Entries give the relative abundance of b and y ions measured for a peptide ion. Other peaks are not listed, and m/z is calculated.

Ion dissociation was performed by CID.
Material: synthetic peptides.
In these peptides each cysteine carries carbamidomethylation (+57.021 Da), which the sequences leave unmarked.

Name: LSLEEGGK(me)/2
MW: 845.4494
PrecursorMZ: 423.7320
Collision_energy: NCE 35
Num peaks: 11
201.123 330 b2
275.171 80 y3
314.207 20 b3
323.674 200 y6²⁺
367.190 20 y7²⁺
404.214 160 y4
443.250 50 b4
533.257 340 y5
572.293 20 b5
646.341 999 y6
733.373 290 y7

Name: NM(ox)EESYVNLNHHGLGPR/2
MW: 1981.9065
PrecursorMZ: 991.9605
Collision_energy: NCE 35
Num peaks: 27
329.193 30 y3
442.277 40 y4
499.299 80 y5
520.171 20 b4
636.358 120 y6
688.863 10 y12²⁺
732.379 40 y13²⁺
770.266 10 b6
773.417 70 y7
796.900 40 y14²⁺
861.421 30 y15²⁺
869.335 30 b7
887.459 100 y8
983.378 999 b8
1000.544 40 y9
1096.462 30 b9
1114.586 150 y10
1210.505 10 b10
1213.655 70 y11
1347.563 50 b11
1376.718 180 y12
1463.750 30 y13
1484.622 40 b12
1592.793 60 y14
1654.728 20 b14
1721.835 40 y15
1868.871 20 y16

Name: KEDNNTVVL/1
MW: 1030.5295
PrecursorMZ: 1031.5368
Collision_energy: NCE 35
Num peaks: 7
373.172 20 b3
487.215 30 b4
601.258 60 b5
659.372 10 y6
702.305 80 b6
801.374 669 b7
900.442 999 b8